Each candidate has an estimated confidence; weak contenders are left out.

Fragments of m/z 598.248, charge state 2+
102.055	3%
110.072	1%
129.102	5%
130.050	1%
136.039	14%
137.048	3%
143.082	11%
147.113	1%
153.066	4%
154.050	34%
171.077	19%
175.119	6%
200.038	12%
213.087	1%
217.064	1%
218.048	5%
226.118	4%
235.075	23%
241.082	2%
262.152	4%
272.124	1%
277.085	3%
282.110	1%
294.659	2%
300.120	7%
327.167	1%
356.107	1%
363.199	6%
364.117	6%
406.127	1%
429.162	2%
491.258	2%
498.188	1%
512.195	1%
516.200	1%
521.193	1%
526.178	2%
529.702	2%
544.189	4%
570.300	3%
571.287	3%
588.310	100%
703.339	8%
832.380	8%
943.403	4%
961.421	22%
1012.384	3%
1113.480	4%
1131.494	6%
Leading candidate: SM(+15.99)EEDPQTSR
Assignment confidence: firm, 99%
Molecular formula: C45H74N14O22S | Calculated monoisotopic mass: 1194.4823 Da | Intensity explained: 67% | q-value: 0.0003 | From protein: DNA-dependent protein kinase catalytic subunit (PRKDC, P78527) | Position in protein: 237-246 | Species: Homo sapiens
Identified fragments: E immonium (102.055); b2-CH4SO (171.077); y1 (175.119); int(DP) (213.087); b2-H2O (217.064); int(PQ) (226.118); b2 (235.075); y2 (262.152); int(M(+15.99)E) (277.085); y5++ (294.659); b3-CH4SO (300.120); int(PQT) (327.167); y3 (363.199); b3 (364.117); int(M(+15.99)EE) (406.127); b4-CH4SO (429.162); y4 (491.258); b5-CH4SO (544.189); y5-H2O (570.300); y5-NH3 (571.287); y5 (588.310); y6 (703.339); y7 (832.380); y8-H2O (943.403); y8 (961.421)

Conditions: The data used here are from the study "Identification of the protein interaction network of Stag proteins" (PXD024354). Organism(s): Homo sapiens. Peptides were produced with trypsin as the protease. Spectrometer: Q Exactive. Processing: isotope clusters collapsed and converted to charge 1; other peaks left as measured.